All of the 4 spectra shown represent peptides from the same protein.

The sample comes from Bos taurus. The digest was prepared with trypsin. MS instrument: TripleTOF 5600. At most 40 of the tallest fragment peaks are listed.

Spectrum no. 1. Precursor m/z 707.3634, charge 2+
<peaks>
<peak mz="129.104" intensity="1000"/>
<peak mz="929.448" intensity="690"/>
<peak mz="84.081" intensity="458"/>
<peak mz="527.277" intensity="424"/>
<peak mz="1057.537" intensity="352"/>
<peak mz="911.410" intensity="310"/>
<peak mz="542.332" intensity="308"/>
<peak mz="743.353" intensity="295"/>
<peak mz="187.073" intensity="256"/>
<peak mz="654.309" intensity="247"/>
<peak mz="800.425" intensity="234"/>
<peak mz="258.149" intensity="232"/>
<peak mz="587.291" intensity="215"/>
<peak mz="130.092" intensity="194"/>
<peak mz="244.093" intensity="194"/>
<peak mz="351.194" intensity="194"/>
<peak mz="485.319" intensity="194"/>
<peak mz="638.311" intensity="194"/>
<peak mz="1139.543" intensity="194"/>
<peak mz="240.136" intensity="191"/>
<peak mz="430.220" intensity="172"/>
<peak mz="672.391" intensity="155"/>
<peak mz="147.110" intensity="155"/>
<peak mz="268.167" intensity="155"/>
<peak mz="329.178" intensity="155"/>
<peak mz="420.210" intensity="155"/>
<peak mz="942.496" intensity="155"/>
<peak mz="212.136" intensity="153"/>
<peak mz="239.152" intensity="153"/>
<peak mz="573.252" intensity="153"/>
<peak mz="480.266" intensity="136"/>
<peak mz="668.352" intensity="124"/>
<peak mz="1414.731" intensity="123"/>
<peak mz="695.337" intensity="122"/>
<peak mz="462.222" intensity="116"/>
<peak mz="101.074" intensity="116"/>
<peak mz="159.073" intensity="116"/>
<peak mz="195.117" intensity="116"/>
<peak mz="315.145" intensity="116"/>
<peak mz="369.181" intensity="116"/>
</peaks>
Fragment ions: 147.110 (y1), 542.332 (y5), 800.425 (y7), 929.448 (y8), 1057.537 (y9), 187.073 (b2), 244.093 (b3), 743.353 (b7), 1139.543 (b11), 258.149 (y2-NH3), 911.410 (b9-H2O), 159.073 (a2), 268.167 (internal GPL), 84.081 (K-NH3 immonium)
Matches:
- GEGLKEEEGPLQK [0.99]

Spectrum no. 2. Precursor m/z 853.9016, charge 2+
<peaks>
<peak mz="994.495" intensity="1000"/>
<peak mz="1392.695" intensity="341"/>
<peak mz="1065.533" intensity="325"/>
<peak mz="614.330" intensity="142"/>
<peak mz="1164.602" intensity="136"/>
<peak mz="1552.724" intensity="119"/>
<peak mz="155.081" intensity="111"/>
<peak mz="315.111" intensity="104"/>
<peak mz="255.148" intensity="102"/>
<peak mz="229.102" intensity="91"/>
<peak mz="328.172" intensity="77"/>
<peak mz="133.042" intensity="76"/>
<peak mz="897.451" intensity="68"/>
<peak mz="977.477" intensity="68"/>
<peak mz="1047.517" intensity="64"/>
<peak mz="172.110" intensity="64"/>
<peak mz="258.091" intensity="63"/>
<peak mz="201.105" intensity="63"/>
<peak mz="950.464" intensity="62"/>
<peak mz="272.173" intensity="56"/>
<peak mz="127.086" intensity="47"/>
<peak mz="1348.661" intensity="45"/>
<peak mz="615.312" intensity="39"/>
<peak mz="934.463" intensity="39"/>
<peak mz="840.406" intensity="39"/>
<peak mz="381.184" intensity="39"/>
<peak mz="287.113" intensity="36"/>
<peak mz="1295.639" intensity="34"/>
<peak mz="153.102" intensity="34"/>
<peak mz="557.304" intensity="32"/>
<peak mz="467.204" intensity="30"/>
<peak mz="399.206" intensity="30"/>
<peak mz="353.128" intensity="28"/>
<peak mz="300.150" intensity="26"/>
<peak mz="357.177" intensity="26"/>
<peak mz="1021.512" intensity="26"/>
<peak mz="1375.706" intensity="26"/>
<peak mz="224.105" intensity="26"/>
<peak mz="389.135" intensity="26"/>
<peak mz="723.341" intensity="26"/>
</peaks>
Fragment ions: 272.173 (y2), 557.304 (y5), 614.330 (y6), 994.495 (y10), 1065.533 (y11), 1164.602 (y12), 1295.639 (y13), 1392.695 (y14), 1552.724 (y15), 155.081 (b2), 315.111 (b3), 255.148 (y2-NH3), 977.477 (y10-NH3), 1047.517 (y11-H2O), 127.086 (a2), 201.105 (internal PM-CO), 229.102 (internal PM), 258.091 (internal PC[Carbamidomethyl]), 399.206 (internal PMVA), 133.042 (C(cam) immonium)
Matches:
- GPC[Carbamidomethyl]PMVAPGPEGPSTPR [0.99]

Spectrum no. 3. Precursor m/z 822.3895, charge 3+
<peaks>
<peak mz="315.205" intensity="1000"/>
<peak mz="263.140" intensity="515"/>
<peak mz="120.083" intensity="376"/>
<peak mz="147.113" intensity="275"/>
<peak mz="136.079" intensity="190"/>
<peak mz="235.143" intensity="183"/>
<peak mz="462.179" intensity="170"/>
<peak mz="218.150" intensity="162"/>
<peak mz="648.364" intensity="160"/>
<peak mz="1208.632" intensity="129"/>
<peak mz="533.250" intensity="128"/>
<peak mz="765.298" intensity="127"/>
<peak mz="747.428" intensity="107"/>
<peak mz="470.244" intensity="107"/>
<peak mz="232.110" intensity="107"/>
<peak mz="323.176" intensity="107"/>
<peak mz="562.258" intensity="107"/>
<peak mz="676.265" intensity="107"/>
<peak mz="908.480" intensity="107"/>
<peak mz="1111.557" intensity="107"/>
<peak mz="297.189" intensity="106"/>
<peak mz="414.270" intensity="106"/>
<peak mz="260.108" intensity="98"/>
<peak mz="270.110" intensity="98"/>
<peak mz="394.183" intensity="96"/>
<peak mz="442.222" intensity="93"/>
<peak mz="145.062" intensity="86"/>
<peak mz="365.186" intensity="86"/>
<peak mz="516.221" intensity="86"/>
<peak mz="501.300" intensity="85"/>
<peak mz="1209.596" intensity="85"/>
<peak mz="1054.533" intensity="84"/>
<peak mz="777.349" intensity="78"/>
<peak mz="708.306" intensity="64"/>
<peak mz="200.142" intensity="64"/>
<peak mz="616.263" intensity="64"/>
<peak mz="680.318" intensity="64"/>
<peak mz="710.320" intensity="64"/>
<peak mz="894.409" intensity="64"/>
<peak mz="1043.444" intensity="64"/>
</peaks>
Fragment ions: 147.113 (y1), 218.150 (y2), 315.205 (y3), 414.270 (y4), 501.300 (y5), 648.364 (y6), 747.428 (y7), 1054.533 (y9), 1111.557 (y10), 1208.632 (y11), 263.140 (b2), 394.183 (b3), 1043.444 (b10), 297.189 (y3-H2O), 235.143 (a2), 145.062 (internal SG), 232.110 (internal C[Carbamidomethyl]V-CO), 260.108 (internal C[Carbamidomethyl]V), 270.110 (internal DPG), 462.179 (internal PGFC[Carbamidomethyl]), 120.083 (F immonium)
Matches:
- YVMVSGDGSFVDPGFC[Carbamidomethyl]VFSVPAK [0.99]

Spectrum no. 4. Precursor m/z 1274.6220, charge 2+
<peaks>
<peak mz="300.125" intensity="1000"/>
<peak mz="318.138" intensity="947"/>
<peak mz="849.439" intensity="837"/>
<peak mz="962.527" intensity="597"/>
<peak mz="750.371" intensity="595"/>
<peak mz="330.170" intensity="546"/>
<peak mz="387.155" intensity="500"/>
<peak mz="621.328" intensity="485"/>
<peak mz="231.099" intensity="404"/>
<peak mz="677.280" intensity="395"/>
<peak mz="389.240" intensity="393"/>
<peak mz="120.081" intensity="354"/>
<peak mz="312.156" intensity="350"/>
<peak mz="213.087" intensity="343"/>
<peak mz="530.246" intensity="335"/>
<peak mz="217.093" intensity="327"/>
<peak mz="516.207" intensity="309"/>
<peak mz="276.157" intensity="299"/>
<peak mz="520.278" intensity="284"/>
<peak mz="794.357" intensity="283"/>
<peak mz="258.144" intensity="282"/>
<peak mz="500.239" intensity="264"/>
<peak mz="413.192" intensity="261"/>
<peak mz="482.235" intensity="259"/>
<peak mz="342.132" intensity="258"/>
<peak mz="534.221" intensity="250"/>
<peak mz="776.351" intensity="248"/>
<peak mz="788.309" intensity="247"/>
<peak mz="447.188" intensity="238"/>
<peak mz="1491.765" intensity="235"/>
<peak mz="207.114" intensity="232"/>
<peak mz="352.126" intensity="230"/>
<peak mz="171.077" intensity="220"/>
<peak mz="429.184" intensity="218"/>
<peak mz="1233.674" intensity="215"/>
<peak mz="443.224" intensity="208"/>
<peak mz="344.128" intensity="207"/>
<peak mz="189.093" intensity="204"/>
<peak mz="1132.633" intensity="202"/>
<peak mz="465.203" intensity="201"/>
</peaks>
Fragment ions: 276.157 (y2), 389.240 (y3), 520.278 (y4), 621.328 (y5), 750.371 (y6), 849.439 (y7), 962.527 (y8), 1132.633 (y10), 1233.674 (y11), 1491.765 (y13), 465.203 (b4), 258.144 (y2-H2O), 217.093 (b2-H2O), 447.188 (b4-H2O), 534.221 (b5-H2O), 776.351 (b7-NH3), 207.114 (a2), 213.087 (internal TE-H2O), 231.099 (internal TE), 120.081 (F immonium)
Matches:
- FSTESIQTYEETAVIVETMIEK [0.99]

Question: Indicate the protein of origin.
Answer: Filensin (BFSP1, Q06002).

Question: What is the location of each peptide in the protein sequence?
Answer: YVMVSGDGSFVDPGFCVFSVPAK (469-491), GEGLKEEEGPLQK (608-620), GPCPMVAPGPEGPSTPR (660-676), FSTESIQTYEETAVIVETMIEK (720-741).

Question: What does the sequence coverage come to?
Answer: 75 of 757 residues (10%).